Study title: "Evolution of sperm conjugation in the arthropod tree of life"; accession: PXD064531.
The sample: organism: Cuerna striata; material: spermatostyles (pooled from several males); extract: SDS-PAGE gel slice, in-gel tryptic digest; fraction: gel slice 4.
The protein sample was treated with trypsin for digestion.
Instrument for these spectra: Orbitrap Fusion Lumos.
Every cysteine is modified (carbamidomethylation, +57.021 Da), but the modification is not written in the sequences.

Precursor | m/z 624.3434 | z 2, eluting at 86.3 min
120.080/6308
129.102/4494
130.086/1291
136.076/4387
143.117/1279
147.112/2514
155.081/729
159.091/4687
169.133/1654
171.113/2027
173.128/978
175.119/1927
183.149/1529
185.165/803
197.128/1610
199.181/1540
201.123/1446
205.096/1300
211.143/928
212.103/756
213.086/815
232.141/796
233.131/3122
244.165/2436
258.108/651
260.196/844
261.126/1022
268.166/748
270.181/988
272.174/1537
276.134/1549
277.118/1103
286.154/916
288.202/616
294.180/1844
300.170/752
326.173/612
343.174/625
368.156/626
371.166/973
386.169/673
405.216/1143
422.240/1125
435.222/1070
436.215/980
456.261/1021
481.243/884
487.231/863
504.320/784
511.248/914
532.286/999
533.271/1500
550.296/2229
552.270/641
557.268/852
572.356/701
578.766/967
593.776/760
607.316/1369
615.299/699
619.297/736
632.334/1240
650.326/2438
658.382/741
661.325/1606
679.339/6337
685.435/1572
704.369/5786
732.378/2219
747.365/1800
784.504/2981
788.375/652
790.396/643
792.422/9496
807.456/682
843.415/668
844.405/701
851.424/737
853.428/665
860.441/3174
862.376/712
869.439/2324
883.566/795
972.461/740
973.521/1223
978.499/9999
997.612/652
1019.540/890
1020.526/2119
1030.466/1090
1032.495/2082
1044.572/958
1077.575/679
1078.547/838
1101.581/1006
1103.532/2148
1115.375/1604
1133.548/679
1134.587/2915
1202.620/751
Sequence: LGVWLEQQFK (99%)
Mods: none
Molecular formula: C60H90N14O15
Backbone bonds with an ion: 9 of 9
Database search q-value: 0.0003
From protein: Cytosol aminopeptidase (g.14109, A0A1B6FE83)
Termini: one end was not made by the enzyme
Residues the ladder does not order: none
Peak identities: {"147.112": "y1", "294.180": "y2", "422.240": "y3", "550.296": "y4", "679.339": "y5", "792.422": "y6", "978.499": "y7", "1077.575": "y8", "1134.587": "y9", "171.113": "b2", "270.181": "b3", "456.261": "b4", "1101.581": "b9", "129.102": "y1-H2O", "130.086": "y1-NH3", "405.216": "y3-NH3", "532.286": "y4-H2O", "533.271": "y4-NH3", "661.325": "y5-H2O", "481.243": "y7-NH3^2+", "143.117": "a2", "343.174": "internal-GVW", "368.156": "internal-EQQ-H2O", "386.169": "internal-EQQ", "557.268": "internal-WLEQ", "120.080": "immonium F", "159.091": "immonium W"}